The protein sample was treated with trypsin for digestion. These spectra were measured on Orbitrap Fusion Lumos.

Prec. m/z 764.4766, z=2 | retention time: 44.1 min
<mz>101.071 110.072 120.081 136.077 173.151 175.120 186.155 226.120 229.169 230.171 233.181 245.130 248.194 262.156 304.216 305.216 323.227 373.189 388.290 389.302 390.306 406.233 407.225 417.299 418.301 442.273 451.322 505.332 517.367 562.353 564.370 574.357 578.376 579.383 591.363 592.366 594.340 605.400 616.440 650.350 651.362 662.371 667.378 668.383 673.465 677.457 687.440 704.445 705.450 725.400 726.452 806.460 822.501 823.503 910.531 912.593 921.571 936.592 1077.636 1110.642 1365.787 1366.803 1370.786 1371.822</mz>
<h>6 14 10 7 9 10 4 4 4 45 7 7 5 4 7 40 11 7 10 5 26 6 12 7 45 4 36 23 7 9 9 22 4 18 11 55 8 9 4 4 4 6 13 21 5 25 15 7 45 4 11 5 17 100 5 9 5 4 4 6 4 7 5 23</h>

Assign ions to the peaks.
451.32 y1; 579.38 y2; 726.45 y3; 823.50 y4; 936.59 y5; 1110.64 y7; 418.30 b1; 505.33 b2; 592.37 b3; 705.45 b4; 1077.64 b7; 562.35 y2-17; 574.36 b3-18; 687.44 b4-18; 390.31 a1; 564.37 a3; 677.46 a4; 245.13 int PF; 373.19 int PFQ; 101.07 Imm-Q; 120.08 Imm-F; 305.22 whole tag

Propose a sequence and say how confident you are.
#1 (tmtpro)-LSSLPFQK(tmtpro)	firm, 99%